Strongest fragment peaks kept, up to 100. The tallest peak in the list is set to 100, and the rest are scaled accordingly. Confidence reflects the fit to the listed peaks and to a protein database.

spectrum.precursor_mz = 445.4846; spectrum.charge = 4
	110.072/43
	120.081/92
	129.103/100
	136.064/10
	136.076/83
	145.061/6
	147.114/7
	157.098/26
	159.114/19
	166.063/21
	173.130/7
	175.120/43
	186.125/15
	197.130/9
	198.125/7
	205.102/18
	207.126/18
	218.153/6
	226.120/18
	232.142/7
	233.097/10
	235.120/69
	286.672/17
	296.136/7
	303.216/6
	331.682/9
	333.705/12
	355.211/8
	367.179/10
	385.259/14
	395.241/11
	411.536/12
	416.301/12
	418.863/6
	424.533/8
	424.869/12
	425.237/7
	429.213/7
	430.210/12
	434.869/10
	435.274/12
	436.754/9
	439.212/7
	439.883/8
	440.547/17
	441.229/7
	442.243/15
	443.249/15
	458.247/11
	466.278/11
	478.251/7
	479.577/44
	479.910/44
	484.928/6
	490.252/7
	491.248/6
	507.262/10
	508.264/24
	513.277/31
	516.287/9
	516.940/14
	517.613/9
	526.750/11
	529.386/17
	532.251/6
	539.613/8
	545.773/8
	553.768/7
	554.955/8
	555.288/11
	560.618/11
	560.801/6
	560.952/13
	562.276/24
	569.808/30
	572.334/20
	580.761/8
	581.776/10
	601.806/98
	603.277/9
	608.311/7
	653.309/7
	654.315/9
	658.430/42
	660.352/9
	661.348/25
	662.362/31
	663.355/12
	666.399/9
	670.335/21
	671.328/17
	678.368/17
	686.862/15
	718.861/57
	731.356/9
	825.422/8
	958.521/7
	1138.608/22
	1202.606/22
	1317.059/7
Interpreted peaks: y1 +R at 175.120, y3 +FI at 435.274, y4 +H at 572.334, y4++ at 286.672, y7 +EEK at 958.521, y9 +PM[+15.9949] at 1202.606, y9++ at 601.806, y10++ +H at 670.335, y11++ +P at 718.861, y11+++ at 479.577, y14+++ +GSV at 560.618, b2 +VG at 157.098, y9-CH4SO at 1138.608, y9-CH4SO++ at 569.808, y11-CH4SO++ at 686.862, b3-H2O at 226.120, a2 at 129.103, precursor-NH3++++ at 441.229, imm. H at 110.072, imm. F at 120.081, y11+++ 13C at 479.910, y14+++ 13C at 560.952
Potential peptides:
  VGSVPHPM[+15.9949]EEKHFIR (99%)
Chemical formula: C79H123N23O22S; Calculated monoisotopic mass: 1777.8934 Da; Precursor error: +8.9 ppm; Share of listed intensity explained: 42%; Bond coverage: 9 of 14; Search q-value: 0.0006; Organism: Acididesulfobacillus acetoxydans; Observed mass: 1777.909 Da
Likely interfering peptide: NKYTYFASHAK (3+), giving y1 at 147.114, y2 at 218.153, y3 at 355.211, y4 at 442.243, b4 at 507.262, y5 at 513.277, y6 at 660.352

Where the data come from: The sample material stems from Acididesulfobacillus acetoxydans. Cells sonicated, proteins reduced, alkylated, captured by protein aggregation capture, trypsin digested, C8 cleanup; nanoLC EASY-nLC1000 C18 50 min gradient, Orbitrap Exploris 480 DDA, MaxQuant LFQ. The sample: strain: DSM 29876; material: cells; medium: anoxic basal medium with glycerol and yeast extract; time: mid-exponential phase; treatment: nitrate as electron acceptor (20 mM nitrate). For digestion, trypsin was used. The instrument was Orbitrap Exploris 480, and the fragmentation method was HCD.